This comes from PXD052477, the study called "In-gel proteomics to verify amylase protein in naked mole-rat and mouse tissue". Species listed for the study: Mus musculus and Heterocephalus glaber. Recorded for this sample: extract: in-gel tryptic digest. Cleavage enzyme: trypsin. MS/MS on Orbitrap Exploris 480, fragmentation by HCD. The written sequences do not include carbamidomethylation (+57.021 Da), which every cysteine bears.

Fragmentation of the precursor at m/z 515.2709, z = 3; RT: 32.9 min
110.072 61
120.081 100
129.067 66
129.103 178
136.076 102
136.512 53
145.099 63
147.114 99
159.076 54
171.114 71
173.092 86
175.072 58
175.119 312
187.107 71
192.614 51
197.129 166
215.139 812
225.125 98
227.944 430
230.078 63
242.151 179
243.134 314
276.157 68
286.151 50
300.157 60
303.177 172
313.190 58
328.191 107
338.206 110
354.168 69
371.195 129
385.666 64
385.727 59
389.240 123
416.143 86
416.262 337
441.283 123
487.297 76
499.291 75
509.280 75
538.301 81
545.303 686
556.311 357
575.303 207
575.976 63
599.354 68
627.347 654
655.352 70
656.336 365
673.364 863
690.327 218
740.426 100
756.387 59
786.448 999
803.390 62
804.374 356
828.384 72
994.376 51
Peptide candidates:
#1 KGAAIDALNDGELQ[Deamidated]K, probability 0.99
Modified residues: deamidation on Q14
Formula: C65H110N18O25
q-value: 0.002
Peak assignments:
- 129.103: y1-H2O
- 147.114: y1
- 276.157: y2
- 300.157: int AID
- 313.190: int GAAI
- 371.195: int AAID
- 389.240: y3
- 416.143: int NDGE
- 441.283: b5
- 538.301: b6-H2O
- 556.311: b6
- 575.303: y5
- 599.354: a7
- 627.347: b7
- 690.327: y6
- 740.426: b8
- 804.374: y7